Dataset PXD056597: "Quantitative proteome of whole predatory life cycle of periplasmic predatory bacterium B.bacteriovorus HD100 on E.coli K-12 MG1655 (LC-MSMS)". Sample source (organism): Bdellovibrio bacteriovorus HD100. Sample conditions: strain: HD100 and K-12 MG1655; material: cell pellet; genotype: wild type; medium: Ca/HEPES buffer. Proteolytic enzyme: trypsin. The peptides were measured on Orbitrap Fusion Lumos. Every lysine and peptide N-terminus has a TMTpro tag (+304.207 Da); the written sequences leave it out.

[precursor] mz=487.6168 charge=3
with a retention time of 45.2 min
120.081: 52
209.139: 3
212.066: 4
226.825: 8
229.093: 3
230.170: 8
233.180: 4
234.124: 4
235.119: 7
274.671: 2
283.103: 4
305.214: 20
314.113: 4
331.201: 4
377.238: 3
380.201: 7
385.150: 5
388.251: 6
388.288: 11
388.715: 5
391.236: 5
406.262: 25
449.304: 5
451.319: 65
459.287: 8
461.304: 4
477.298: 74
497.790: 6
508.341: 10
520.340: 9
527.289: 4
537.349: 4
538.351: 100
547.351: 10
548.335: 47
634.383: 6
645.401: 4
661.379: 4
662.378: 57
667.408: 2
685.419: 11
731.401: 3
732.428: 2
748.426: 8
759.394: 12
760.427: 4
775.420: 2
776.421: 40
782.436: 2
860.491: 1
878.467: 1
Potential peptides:
- TAANNFSK (prob. 99%)
Modifications: only the fixed ones; Monoisotopic mass: 1459.8280 Da; Intensity explained: 78%; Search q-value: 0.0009; Source protein: Elongation factor G 2 (fusA2, Q6MP77); Protein positions: 418-425; Neutral mass: 1459.829 Da
Peak identities: imm(F) 120.081 | int. NN 229.093 | cleaved tag 305.214 | b1 406.262 | a2 449.304 | y1 451.319 | b2-H2O 459.287 | b2 477.298 | a3 520.340 | y2 538.351 | b3 548.335 | a4 634.383 | b4 662.378 | y3-H2O 667.408 | y3 685.419 | a5 748.426 | b5-NH3 759.394 | b5 776.421 | y4-NH3 782.436